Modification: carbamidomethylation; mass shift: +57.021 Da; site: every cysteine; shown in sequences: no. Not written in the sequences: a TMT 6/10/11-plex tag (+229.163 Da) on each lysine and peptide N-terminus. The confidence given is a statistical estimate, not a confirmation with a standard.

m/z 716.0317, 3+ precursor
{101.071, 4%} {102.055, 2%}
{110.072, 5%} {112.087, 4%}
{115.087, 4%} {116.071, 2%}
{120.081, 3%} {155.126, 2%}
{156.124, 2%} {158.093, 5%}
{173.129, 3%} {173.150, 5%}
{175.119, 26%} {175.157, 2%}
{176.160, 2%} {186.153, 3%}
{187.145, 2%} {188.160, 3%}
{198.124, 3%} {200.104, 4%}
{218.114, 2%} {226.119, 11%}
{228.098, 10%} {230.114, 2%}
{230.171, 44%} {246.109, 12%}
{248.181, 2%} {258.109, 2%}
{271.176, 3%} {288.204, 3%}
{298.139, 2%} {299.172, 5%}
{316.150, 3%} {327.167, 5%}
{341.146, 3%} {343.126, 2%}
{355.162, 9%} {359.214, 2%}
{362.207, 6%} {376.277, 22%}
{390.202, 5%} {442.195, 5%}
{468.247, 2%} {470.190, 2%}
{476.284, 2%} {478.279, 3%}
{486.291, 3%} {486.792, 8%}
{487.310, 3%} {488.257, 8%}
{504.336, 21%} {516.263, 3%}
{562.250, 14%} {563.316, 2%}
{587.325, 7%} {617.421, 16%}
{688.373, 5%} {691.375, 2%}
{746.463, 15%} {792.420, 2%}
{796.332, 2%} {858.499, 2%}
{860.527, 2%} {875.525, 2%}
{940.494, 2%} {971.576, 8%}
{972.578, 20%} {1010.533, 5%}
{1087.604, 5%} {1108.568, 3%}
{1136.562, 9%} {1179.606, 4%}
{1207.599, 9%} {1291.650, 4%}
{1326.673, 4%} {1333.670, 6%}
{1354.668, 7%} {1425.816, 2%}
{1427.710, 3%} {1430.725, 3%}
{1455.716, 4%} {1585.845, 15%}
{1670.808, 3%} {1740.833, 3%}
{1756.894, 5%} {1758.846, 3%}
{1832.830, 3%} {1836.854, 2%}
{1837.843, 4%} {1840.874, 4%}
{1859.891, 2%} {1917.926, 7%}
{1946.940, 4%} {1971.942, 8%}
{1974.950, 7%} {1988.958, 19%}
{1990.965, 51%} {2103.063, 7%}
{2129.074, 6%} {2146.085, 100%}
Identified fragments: 175.12 is y(1) | 288.20 is y(2) | 476.28 is y(4) | 563.32 is y(5) | 691.38 is y(6) | 792.42 is y(7) | 1010.53 is y(9) | 1756.89 is y(14) | 390.20 is b(1) | 562.25 is b(3) | 1136.56 is b(6) | 1207.60 is b(7) | 1354.67 is b(8) | 1455.72 is b(9) | 1670.81 is b(11) | 158.09 is y(1)-17 | 271.18 is y(2)-17 | 1840.87 is b(13)-18 | 362.21 is a(1) | 1108.57 is a(6) | 1179.61 is a(7) | 1326.67 is a(8) | 2146.09 is parent | 101.07 is imm(Q) | 112.09 is imm(R-17) | 120.08 is imm(F) | 230.17 is cleaved tag
Ranked matches:
- CGDCGKAFTQSSTLR (0.99)
Modified residues: only the fixed ones
Theoretical neutral mass: 2145.0713 Da
Precursor mass error: +0.9 ppm
Bonds covered: 10 of 14
Protein match: Zinc finger protein 574 (ZNF574, Q6ZN55)
Residues: 553-567
Organism: Homo sapiens
Measured neutral mass: 2145.073 Da
Stretches of unproven order: G2-D3, C4-K6, S12-T13

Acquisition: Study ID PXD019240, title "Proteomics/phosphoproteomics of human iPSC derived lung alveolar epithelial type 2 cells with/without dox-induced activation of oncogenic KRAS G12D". Sample source (organism): Homo sapiens. Sample details: strain: iPSC line with NKX2-1 GFP and SFTPC tdTomato reporters; material: iPSC-derived alveolar epithelial type 2 cells; genotype: doxycycline-inducible KRAS G12D in AAVS1; extract: whole proteome; tmt mix: doxycycline vs vehicle. The peptides result from digestion with trypsin. The mass spectrometer was Q Exactive HF-X. Where isotope peaks gave a fragment's charge, it was converted to its singly charged m/z.